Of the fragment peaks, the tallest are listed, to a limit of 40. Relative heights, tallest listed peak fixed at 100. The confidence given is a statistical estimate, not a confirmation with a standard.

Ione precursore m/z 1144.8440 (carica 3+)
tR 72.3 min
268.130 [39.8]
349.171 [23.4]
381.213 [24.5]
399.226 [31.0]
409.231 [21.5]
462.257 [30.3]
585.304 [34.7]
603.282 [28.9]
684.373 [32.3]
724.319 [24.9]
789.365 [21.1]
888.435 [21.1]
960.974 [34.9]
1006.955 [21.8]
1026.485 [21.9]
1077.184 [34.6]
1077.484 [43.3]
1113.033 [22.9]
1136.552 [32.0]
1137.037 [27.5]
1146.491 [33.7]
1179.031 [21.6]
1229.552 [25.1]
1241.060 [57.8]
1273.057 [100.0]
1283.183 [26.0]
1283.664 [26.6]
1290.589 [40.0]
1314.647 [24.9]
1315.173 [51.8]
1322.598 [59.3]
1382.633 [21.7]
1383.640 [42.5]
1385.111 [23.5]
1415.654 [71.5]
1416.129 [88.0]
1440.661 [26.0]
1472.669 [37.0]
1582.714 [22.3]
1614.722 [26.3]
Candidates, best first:
* GM[Oxidation]PTSLWVSTTQDLGDDM[Dioxidation]TANLRADMDIDSK [20%]
* GM[Oxidation]PTSLWVSTTQDLGDDMTANLRADM[Dioxidation]DIDSK [15%]
Peak annotations, assuming the first:
268.130 [39.8] unknown
349.171 [23.4] y3
381.213 [24.5] unknown
399.226 [31.0] int(PTSL)
409.231 [21.5] unknown
462.257 [30.3] y4
585.304 [34.7] int(PTSLW)
603.282 [28.9] b6
684.373 [32.3] int(PTSLWV)
724.319 [24.9] unknown
789.365 [21.1] b7
888.435 [21.1] b8
960.974 [34.9] unknown
1006.955 [21.8] y18++
1026.485 [21.9] unknown
1077.184 [34.6] unknown
1077.484 [43.3] unknown
1113.033 [22.9] unknown
1136.552 [32.0] unknown
1137.037 [27.5] unknown
1146.491 [33.7] unknown
1179.031 [21.6] y21++
1229.552 [25.1] y22++
1241.060 [57.8] unknown
1273.057 [100.0] y23++
1283.183 [26.0] unknown
1283.664 [26.6] unknown
1290.589 [40.0] unknown
1314.647 [24.9] unknown
1315.173 [51.8] unknown
1322.598 [59.3] y24++
1382.633 [21.7] unknown
1383.640 [42.5] unknown
1385.111 [23.5] unknown
1415.654 [71.5] y25++
1416.129 [88.0] unknown
1440.661 [26.0] unknown
1472.669 [37.0] unknown
1582.714 [22.3] unknown
1614.722 [26.3] y29++

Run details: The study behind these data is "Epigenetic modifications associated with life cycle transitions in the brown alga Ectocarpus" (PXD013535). Species: Ectocarpus siliculosus. The sample: strain: Ec32; material: histones from isolated nuclei; extract: acid-extracted histones, SDS-PAGE gel band, protease digest. Protein digestion was performed with trypsin. The fragmentation method was HCD, and the measurements were made on Q Exactive HF-X.